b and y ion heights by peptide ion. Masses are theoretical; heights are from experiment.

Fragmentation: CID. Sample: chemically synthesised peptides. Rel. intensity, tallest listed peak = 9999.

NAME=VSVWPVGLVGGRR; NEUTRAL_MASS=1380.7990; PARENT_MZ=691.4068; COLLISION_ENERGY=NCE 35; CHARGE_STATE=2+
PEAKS
1) 1207.695=4035 [b12]
2) 1096.637=877 [y10]
3) 1051.594=175 [b11]
4) 994.572=351 [b10]
5) 937.551=526 [b9]
6) 910.558=9999 [y9]
7) 838.482=526 [b8]
8) 813.505=1404 [y8]
9) 725.398=351 [b7]
10) 714.437=2106 [y7]
11) 668.377=6664 [b6]
12) 657.415=1578 [y6]
13) 641.873=3859 [y12++]
14) 604.351=1053 [b12++]
15) 598.357=4384 [y11++]
16) 569.308=1053 [b5]
17) 548.822=6142 [y10++]
18) 544.331=1578 [y5]
19) 472.255=2983 [b4]
20) 455.783=9647 [y9++]
21) 445.263=2106 [y4]
22) 407.256=526 [y8++]
23) 388.242=526 [y3]
24) 357.722=351 [y7++]
25) 331.220=526 [y2]
26) 329.211=1053 [y6++]
27) 286.176=1578 [b3]

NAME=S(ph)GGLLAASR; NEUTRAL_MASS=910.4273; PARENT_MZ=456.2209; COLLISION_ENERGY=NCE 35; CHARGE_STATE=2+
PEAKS
1) 737.323=200 [b8]
2) 687.415=200 [y7]
3) 650.291=800 [b7]
4) 630.393=1400 [y6]
5) 579.254=1200 [b6]
6) 517.309=7699 [y5]
7) 508.217=5097 [b5]
8) 404.225=9999 [y4]
9) 395.133=3100 [b4]
10) 333.188=4399 [y3]
11) 315.700=300 [y6++]
12) 282.049=2199 [b3]
13) 262.151=2099 [y2]
14) 225.027=400 [b2]
15) 175.119=400 [y1]

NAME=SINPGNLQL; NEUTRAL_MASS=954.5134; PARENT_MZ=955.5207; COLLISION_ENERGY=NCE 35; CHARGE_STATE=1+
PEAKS
1) 824.426=2199 [b8]
2) 755.405=3798 [y7]
3) 696.367=1500 [b7]
4) 641.362=9999 [y6]
5) 583.283=300 [b6]

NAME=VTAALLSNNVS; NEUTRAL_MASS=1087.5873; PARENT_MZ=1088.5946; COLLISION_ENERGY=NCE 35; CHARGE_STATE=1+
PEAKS
1) 983.552=9999 [b10]
2) 888.479=200 [y9]
3) 884.484=1899 [b9]
4) 817.441=200 [y8]
5) 770.441=400 [b8]
6) 746.404=300 [y7]
7) 656.398=200 [b7]
8) 633.320=400 [y6]
9) 569.366=700 [b6]
10) 456.282=200 [b5]

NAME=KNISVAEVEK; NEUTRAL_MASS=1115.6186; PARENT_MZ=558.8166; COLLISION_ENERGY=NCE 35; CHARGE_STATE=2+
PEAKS
1) 988.531=100 [y9]
2) 970.520=400 [b9]
3) 874.488=600 [y8]
4) 841.478=400 [b8]
5) 761.404=9999 [y7]
6) 742.409=500 [b7]
7) 674.372=1200 [y6]
8) 613.367=200 [b6]
9) 575.304=1100 [y5]
10) 542.330=700 [b5]
11) 504.266=400 [y4]
12) 485.764=200 [b9++]
13) 443.261=600 [b4]
14) 375.224=700 [y3]
15) 356.229=1899 [b3]
16) 276.155=300 [y2]
17) 243.145=200 [b2]

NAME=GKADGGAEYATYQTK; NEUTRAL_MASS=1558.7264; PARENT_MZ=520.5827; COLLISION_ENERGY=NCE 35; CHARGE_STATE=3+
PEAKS
1) 920.411=700 [b10]
2) 874.430=900 [y7]
3) 849.374=2099 [b9]
4) 711.367=3200 [y6]
5) 707.318=1600 [b14++]
6) 687.812=2300 [y13++]
7) 686.310=7099 [b8]
8) 656.794=1000 [b13++]
9) 640.330=7997 [y5]
10) 592.765=600 [b12++]
11) 557.268=2400 [b7]
12) 539.282=4499 [y4]
13) 511.233=2900 [b11++]
14) 502.240=3200 [y8++]
15) 486.231=500 [b6]
16) 460.709=8500 [b10++]
17) 437.719=3100 [y7++]
18) 429.209=9999 [b5]
19) 425.190=4599 [b9++]
20) 376.219=1000 [y3]
21) 372.188=1000 [b4]
22) 356.187=1600 [y6++]
23) 343.659=2099 [b8++]
24) 320.669=1200 [y5++]
25) 279.138=300 [b7++]
26) 270.145=400 [y4++]
27) 257.161=400 [b3]
28) 248.160=700 [y2]
29) 186.124=900 [b2]

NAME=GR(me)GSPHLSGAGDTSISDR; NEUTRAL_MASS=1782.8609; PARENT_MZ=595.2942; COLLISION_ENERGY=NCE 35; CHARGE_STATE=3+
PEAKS
1) 1178.565=1000 [y12]
2) 1065.481=7597 [y11]
3) 991.507=100 [b11]
4) 978.449=7001 [y10]
5) 934.485=100 [b10]
6) 921.427=1899 [y9]
7) 863.927=200 [y17++]
8) 863.448=400 [b9]
9) 850.390=6699 [y8]
10) 806.427=800 [b8]
11) 805.382=4199 [b17++]
12) 793.369=1800 [y7]
13) 778.869=600 [y16++]
14) 750.358=500 [y15++]
15) 747.868=700 [b16++]
16) 719.395=1500 [b7]
17) 706.842=600 [y14++]
18) 704.352=1200 [b15++]
19) 678.342=4399 [y6]
20) 658.315=400 [y13++]
21) 647.810=1300 [b14++]
22) 606.311=7499 [b6]
23) 604.294=300 [b13++]
24) 577.294=9398 [y5]
25) 553.771=4099 [b12++]
26) 533.244=1600 [y11++]
27) 496.257=2900 [b11++]
28) 490.262=1400 [y4]
29) 469.252=800 [b5]
30) 467.746=7997 [b10++]
31) 461.217=400 [y9++]
32) 432.228=5200 [b9++]
33) 403.717=9999 [b8++]
34) 397.188=300 [y7++]
35) 377.178=1400 [y3]
36) 372.199=700 [b4]
37) 360.201=6498 [b7++]
38) 339.674=200 [y6++]
39) 303.659=9599 [b6++]
40) 290.146=6899 [y2]
41) 285.167=300 [b3]
42) 235.130=500 [b5++]
43) 228.146=300 [b2]
44) 189.093=300 [y3++]
45) 186.603=200 [b4++]
46) 175.119=400 [y1]

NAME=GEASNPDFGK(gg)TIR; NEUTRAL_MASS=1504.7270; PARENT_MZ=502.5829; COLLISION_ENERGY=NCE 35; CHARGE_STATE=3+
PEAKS
1) 688.410=100 [y5]
2) 671.263=100 [b7]
3) 660.339=9999 [y11++]
4) 624.820=1600 [y10++]
5) 581.304=700 [y9++]
6) 524.283=1800 [y8++]
7) 459.183=200 [b5]
8) 418.243=700 [y6++]
9) 389.251=200 [y3]
10) 345.140=300 [b4]
11) 258.108=200 [b3]
12) 187.071=900 [b2]

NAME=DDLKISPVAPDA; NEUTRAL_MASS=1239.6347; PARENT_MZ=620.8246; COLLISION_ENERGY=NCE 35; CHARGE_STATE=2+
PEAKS
1) 939.515=9999 [b9]
2) 897.504=300 [y9]
3) 868.477=1899 [b8]
4) 769.409=600 [y8]
5) 672.356=1999 [b6]
6) 656.325=700 [y7]
7) 585.324=700 [b5]
8) 576.301=500 [b11++]
9) 569.293=2099 [y6]
10) 563.311=100 [y11++]
11) 518.787=200 [b10++]
12) 505.798=100 [y10++]
13) 472.240=300 [y5]
14) 373.172=1300 [y4]
15) 344.145=100 [b3]
16) 302.135=5600 [y3]

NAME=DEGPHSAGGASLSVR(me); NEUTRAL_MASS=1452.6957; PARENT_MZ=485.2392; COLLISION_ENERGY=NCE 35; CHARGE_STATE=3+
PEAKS
1) 966.391=800 [b11]
2) 879.359=2199 [b10]
3) 808.322=800 [b9]
4) 760.431=200 [y8]
5) 751.301=300 [b8]
6) 703.410=300 [y7]
7) 694.279=300 [b7]
8) 669.842=100 [y14++]
9) 646.388=200 [y6]
10) 633.291=200 [b14++]
11) 623.242=200 [b6]
12) 605.320=4799 [y13++]
13) 583.757=1400 [b13++]
14) 576.810=800 [y12++]
15) 575.351=4399 [y5]
16) 540.241=3798 [b12++]
17) 536.210=200 [b5]
18) 528.283=100 [y11++]
19) 459.754=300 [y10++]
20) 440.183=4599 [b10++]
21) 416.238=100 [y9++]
22) 404.665=300 [b9++]
23) 380.719=400 [y8++]
24) 376.154=1000 [b8++]
25) 375.235=9999 [y3]
26) 352.208=100 [y7++]
27) 347.643=200 [b7++]
28) 323.698=400 [y6++]
29) 302.098=200 [b3]
30) 288.203=3701 [y2]
31) 245.077=2099 [b2]
32) 189.135=400 [y1]

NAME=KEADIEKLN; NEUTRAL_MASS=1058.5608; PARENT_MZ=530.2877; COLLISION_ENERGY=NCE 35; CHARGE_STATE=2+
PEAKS
1) 931.473=6723 [y8]
2) 927.515=1803 [b8]
3) 814.430=5903 [b7]
4) 802.430=6391 [y7]
5) 731.393=1803 [y6]
6) 686.336=2951 [b6]
7) 616.366=4099 [y5]
8) 557.293=1639 [b5]
9) 503.282=2788 [y4]
10) 466.240=655 [y8++]
11) 464.261=9999 [b8++]
12) 444.209=3606 [b4]
13) 407.719=164 [b7++]
14) 401.719=492 [y7++]
15) 374.240=1968 [y3]
16) 329.182=655 [b3]
17) 258.145=1147 [b2]
18) 246.145=1311 [y2]
19) 222.608=164 [b4++]

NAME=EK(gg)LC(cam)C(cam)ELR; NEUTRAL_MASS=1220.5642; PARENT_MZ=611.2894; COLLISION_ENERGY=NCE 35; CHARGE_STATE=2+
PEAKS
1) 1092.529=200 [y7]
2) 1047.460=500 [b7]
3) 934.376=1100 [b6]
4) 850.391=8300 [y6]
5) 805.333=200 [b5]
6) 737.307=7299 [y5]
7) 645.302=2199 [b4]
8) 577.276=9999 [y4]
9) 546.768=2700 [y7++]
10) 524.234=400 [b7++]
11) 485.272=1700 [b3]
12) 467.691=4499 [b6++]
13) 425.699=300 [y6++]
14) 417.246=1700 [y3]
15) 372.188=1500 [b2]
16) 369.157=100 [y5++]
17) 289.142=800 [y4++]
18) 288.203=3100 [y2]
19) 175.119=500 [y1]

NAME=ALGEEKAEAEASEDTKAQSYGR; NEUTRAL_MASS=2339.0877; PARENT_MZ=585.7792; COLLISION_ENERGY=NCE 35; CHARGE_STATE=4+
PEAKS
1) 1028.490=200 [b10]
2) 899.447=200 [b9]
3) 830.389=200 [b16++]
4) 828.410=200 [b8]
5) 821.371=100 [y15++]
6) 757.024=400 [y21+++]
7) 756.850=200 [y14++]
8) 722.666=200 [b21+++]
9) 721.331=500 [y13++]
10) 719.329=9999 [y20+++]
11) 715.818=600 [b14++]
12) 700.322=300 [y19+++]
13) 699.367=200 [b7]
14) 681.331=100 [y6]
15) 658.304=1000 [b13++]
16) 656.810=1800 [y12++]
17) 649.304=400 [b19+++]
18) 621.291=2700 [y11++]
19) 620.294=500 [b18+++]
20) 614.294=200 [y17+++]
21) 593.783=100 [b12++]
22) 577.775=1800 [y10++]
23) 571.596=500 [y16+++]
24) 553.928=400 [b16+++]
25) 550.267=1899 [b11++]
26) 547.917=100 [y15+++]
27) 514.748=700 [b10++]
28) 513.254=1600 [y9++]
29) 504.902=400 [y14+++]
30) 500.235=300 [b5]
31) 482.236=300 [y4]
32) 481.223=200 [y13+++]
33) 455.741=700 [y8++]
34) 450.227=200 [b9++]
35) 438.209=400 [y12+++]
36) 414.709=500 [b8++]
37) 395.204=100 [y3]
38) 371.193=100 [b4]
39) 185.128=200 [b2]